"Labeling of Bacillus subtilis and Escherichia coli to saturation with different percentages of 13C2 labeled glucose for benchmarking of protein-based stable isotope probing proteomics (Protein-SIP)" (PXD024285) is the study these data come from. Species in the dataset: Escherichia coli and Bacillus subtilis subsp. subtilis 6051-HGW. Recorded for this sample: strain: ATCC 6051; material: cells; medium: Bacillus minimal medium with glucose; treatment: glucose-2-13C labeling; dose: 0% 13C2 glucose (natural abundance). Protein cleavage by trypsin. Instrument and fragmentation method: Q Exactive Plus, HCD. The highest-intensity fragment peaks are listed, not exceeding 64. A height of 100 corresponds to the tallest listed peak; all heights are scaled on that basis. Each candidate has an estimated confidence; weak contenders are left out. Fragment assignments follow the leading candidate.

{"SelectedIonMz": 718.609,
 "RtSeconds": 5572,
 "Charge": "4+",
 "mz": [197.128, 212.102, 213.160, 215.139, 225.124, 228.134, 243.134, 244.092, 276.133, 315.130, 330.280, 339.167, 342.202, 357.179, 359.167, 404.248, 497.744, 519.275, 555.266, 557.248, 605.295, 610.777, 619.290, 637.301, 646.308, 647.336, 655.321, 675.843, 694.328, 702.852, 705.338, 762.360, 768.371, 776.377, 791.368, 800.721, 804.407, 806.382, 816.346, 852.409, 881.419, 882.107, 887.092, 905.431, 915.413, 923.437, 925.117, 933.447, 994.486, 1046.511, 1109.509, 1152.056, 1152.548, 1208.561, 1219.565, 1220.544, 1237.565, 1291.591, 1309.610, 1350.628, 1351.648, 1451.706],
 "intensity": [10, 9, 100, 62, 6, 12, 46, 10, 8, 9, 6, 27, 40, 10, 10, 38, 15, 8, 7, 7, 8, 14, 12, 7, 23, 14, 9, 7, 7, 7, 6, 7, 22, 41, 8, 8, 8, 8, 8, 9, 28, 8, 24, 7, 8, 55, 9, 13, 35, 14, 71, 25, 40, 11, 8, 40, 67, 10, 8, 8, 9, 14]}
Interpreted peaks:
404.248	y3
519.275	y4
647.336	y5
776.377	y6
923.437	y7
994.486	y8
497.744	y8^2
1109.509	y9
555.266	y9^2
1237.565	y10
619.290	y10^2
1350.628	y11
1451.706	y12
1152.056	y19^2
768.371	y19^3
806.382	y20^3
887.092	y22^3
213.160	b2
342.202	b3
1046.511	b9
905.431	y7-H2O
1219.565	y10-H2O
1220.544	y10-NH3
610.777	y10-NH3^2
197.128	int. TL-H2O
212.102	int. NP
215.139	int. TL
225.124	int. LE-H2O
228.134	int. IN
243.134	int. LE
244.092	int. QD
276.133	int. FQ
315.130	int. QDA
339.167	int. EIN-H2O
357.179	int. EIN
1152.548	y19^2 M+1
Sequence: VLEINPNHEVFQTLQDAFEQDKEK
Reliability: 0.99
Other possibilities: none found
Modifications: none
Formula: C127H195N33O43
Share of listed intensity explained: 79%
Bond coverage: 15 of 23
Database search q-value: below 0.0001
Source protein: Chaperone protein HtpG (htpG, P46208)
Position in protein: 568-591
Organism: Bacillus subtilis
Precursor neutral mass: 2870.407 Da